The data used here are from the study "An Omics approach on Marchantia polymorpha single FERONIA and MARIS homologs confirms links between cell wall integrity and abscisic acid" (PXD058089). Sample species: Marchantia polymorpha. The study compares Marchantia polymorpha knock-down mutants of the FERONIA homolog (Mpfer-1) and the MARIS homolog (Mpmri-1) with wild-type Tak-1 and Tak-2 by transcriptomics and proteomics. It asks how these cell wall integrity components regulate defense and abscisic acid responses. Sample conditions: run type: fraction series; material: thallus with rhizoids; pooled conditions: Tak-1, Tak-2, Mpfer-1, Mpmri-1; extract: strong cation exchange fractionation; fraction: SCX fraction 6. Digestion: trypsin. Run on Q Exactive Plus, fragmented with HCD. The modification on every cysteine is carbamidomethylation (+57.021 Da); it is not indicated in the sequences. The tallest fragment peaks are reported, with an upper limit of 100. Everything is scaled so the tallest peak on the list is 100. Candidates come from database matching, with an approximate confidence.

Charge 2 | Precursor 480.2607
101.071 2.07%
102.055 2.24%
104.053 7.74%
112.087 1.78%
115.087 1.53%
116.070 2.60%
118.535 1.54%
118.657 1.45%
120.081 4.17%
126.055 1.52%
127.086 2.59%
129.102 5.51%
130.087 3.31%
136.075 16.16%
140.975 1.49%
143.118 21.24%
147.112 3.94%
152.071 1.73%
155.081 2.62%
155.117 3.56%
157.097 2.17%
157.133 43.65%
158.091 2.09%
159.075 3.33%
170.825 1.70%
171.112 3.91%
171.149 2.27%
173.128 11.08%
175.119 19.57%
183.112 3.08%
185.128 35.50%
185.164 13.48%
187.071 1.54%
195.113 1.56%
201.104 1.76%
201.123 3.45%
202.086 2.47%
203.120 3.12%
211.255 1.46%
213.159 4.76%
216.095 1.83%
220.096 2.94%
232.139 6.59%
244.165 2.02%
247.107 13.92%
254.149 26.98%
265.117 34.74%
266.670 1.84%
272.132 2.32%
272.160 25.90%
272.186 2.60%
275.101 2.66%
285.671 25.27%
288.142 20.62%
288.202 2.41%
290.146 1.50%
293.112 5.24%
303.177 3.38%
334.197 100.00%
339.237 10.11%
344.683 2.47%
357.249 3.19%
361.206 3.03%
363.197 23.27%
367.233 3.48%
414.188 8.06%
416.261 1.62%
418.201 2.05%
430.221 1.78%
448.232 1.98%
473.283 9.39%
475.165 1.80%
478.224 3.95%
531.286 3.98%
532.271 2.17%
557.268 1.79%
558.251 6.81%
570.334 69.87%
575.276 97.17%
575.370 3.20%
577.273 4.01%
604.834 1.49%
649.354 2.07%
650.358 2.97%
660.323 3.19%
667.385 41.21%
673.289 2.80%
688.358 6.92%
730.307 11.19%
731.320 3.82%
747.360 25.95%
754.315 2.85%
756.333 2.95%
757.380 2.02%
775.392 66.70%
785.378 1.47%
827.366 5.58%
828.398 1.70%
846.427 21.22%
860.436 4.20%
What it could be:
1) LASLPDSTR	almost certain
PTMs: none
Chemical formula: C40H70N12O15
Precursor mass error: -1.6 ppm
Intensity explained: 43%
Backbone bonds with an ion: 7 of 8
Neutral mass: 958.507 Da
Annotated peaks: 112.09 imm(R-NH3), 157.13 a2, 158.09 y1-NH3, 159.08 AS internal, 173.13 SL-CO internal, 175.12 y1, 183.11 SL-H2O internal, 185.13 b2, 201.12 SL internal, 244.17 a3, 254.15 b3-H2O, 272.16 b3, 288.14 y5 2+, 344.68 y6 2+, 363.20 y3, 367.23 b4-H2O, 478.22 y4, 557.27 y5-H2O, 558.25 y5-NH3, 575.28 y5, 688.36 y6, 757.38 y7-H2O, 775.39 y7, 846.43 y8